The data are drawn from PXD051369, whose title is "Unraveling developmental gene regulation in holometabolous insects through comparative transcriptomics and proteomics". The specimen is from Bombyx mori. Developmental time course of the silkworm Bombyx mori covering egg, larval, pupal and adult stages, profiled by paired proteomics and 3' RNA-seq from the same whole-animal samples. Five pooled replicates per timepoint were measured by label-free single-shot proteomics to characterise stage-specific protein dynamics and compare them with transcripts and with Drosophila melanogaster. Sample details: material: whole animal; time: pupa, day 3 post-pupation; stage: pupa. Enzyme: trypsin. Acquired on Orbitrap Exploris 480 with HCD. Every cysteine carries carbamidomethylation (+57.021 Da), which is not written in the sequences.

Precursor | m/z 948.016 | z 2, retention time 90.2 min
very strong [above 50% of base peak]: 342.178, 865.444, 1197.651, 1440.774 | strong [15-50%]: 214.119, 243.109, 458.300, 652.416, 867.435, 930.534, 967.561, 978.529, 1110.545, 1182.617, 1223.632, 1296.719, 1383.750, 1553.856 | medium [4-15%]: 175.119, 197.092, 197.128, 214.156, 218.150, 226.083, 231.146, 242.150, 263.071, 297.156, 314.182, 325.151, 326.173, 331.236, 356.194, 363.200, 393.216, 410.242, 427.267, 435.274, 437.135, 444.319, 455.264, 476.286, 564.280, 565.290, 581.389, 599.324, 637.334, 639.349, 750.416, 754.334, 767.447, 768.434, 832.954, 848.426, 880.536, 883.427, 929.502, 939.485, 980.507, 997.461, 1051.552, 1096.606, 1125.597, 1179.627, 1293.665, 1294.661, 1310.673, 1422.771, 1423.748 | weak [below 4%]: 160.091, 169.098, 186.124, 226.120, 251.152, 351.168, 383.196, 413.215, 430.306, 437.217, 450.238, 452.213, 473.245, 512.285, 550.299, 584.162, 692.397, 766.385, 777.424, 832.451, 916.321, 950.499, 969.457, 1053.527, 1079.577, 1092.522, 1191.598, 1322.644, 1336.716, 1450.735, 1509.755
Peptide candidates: {"VNQIGSVTESIDAHLLAK": "99%"}
Matched intensity: 51% | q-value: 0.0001 | Measured neutral mass: 1894.017 Da | Order not shown by the fragments: V1-N2, A13-H14, A17-K18
Interpreted peaks: 218.15 [y2], 331.24 [y3], 444.32 [y4], 652.42 [y6], 767.45 [y7], 880.54 [y8], 967.56 [y9], 1096.61 [y10], 1197.65 [y11], 1296.72 [y12], 1383.75 [y13], 1440.77 [y14], 1553.86 [y15], 214.12 [b2], 342.18 [b3], 455.26 [b4], 512.29 [b5], 750.42 [y7-NH3], 1079.58 [y10-NH3], 1422.77 [y14-H2O], 1423.75 [y14-NH3], 768.43 [y15-H2O²⁺], 832.45 [y16-H2O²⁺], 832.95 [y16-NH3²⁺], 197.09 [b2-NH3], 325.15 [b3-NH3], 186.12 [a2], 314.18 [a3], 427.27 [a4], 214.16 [internal QI-CO], 242.15 [internal QI], 243.11 [internal NQ], 251.15 [internal HL], 356.19 [internal NQI], 413.22 [internal NQIG], 435.27 [internal AHLL], 437.22 [internal IDAH]
Probable second peptide in the scan: SSM[Oxidation]DM[Oxidation]QGFIPEYLSTR/2 at m/z 947.42, with 175.12 [y1], 363.20 [y3], 437.14 [b4], 476.29 [y4], 639.35 [y5], 865.44 [y7], 916.32 [b8], 978.53 [y8], 1125.60 [y9], 1182.62 [y10], 1310.67 [y11]